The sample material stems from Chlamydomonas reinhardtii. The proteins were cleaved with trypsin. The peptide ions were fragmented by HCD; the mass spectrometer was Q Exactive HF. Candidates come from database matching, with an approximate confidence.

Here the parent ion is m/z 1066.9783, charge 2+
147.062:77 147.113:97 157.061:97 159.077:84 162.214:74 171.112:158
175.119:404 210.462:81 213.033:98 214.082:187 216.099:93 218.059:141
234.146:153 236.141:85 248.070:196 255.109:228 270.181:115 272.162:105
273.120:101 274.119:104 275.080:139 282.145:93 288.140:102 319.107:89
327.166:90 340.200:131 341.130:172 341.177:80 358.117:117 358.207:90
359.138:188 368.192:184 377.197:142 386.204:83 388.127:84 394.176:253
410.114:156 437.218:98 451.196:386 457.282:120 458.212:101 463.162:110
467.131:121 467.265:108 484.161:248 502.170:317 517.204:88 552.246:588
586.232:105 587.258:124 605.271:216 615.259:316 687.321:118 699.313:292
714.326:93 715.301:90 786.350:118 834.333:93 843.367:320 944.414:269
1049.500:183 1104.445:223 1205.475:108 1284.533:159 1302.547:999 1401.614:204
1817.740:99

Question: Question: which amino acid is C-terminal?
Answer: That is lysine (K).

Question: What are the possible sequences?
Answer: SC(+57.02)GGTGLVVPTC(+57.02)TGSFTGC(+57.02)SK (confidence 99%)

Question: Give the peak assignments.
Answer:
y1 147.113
internal GT 159.077
internal GL 171.112
internal GGT 216.099
internal C(+57.02)G 218.059
y2 234.146
b2 248.070
internal GLV 270.181
internal TGL 272.162
internal GGTG 273.120
internal C(+57.02)GG 275.080
internal C(+57.02)TG 319.107
internal PTC(+57.02)-H2O 341.130
internal PTC(+57.02) 359.138
y3 394.176
y4 451.196
b5 463.162
b6-H2O 502.170
internal PTC(+57.02)TG 517.204
y5 552.246
b7-H2O 615.259
y6 699.313
b8-H2O 714.326
y7 786.350
y8 843.367
y9 944.414
y10 1104.445
y12-H2O 1284.533
y12 1302.547
y13 1401.614

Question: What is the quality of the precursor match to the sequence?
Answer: Expected m/z 1066.9741; deviation +3.9 ppm.

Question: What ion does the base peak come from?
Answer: m/z 1302.547 corresponds to y12, i.e. the last 12 residues (PTCTGSFTGCSK), charge 1+.

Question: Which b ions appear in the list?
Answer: b2 and b5.

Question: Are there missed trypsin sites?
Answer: No.